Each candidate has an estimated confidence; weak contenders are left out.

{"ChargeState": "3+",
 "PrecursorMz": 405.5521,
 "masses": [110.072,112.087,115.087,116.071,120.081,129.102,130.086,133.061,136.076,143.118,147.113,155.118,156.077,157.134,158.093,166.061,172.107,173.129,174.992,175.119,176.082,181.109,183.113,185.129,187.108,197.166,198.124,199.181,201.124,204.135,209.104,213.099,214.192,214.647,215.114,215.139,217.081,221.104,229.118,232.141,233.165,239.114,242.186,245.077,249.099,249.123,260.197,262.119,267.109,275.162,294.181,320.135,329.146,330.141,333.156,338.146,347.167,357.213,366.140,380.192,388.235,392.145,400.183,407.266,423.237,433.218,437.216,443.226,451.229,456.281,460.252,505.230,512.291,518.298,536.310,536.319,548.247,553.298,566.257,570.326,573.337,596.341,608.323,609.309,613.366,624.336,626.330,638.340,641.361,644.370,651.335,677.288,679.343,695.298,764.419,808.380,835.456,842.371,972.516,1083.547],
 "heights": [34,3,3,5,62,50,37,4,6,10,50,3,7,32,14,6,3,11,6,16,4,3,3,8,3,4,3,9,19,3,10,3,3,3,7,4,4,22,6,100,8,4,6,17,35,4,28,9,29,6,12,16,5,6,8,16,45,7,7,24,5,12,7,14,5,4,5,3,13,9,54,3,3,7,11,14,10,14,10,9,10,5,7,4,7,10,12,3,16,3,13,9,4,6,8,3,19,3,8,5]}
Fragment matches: y1 +K = 147.113, y2 +L = 260.197, y3 +F = 407.266, y3²⁺ = 204.135, y4 +E = 536.310, y5 +D = 651.335, y6 +L = 764.419, y7 +A = 835.456, y8 +H = 972.516, b3 +IEH = 380.192, b4 +A = 451.229, b6 +LD = 679.343, b7 +E = 808.380, y1-H2O = 129.102, y1-NH3 = 130.086, y2-H2O = 242.186, y4-H2O = 518.298, y9-H2O = 1083.547, b4-H2O = 433.218, a2 = 215.139, a4 = 423.237, int EHA-H2O = 320.135, int EHA = 338.146, int DEF = 392.145, int HALD = 437.216, int LDEF = 505.230, Imm-H = 110.072, Imm-F = 120.081
ID: IEHALDEFLK (99%)
PTMs: none; Elemental formula: C56H87N13O17; Matched intensity: 37%; Backbone bonds with an ion: 8 of 9; Observed mass: 1213.634 Da; Residues whose order the peaks leave open: I1-E2

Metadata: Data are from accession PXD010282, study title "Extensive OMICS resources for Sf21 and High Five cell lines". Organisms in this study: Spodoptera frugiperda and Trichoplusia ni. Conditions of this sample: strain: Sf21; material: cells; extract: tryptic peptides, high pH reversed-phase prefractionated; method: MaxQuant Andromeda peak list, HCD FTMS. The protease here was trypsin. Fragment m/z values are singly charged equivalents where a charge could be assigned, and as recorded otherwise.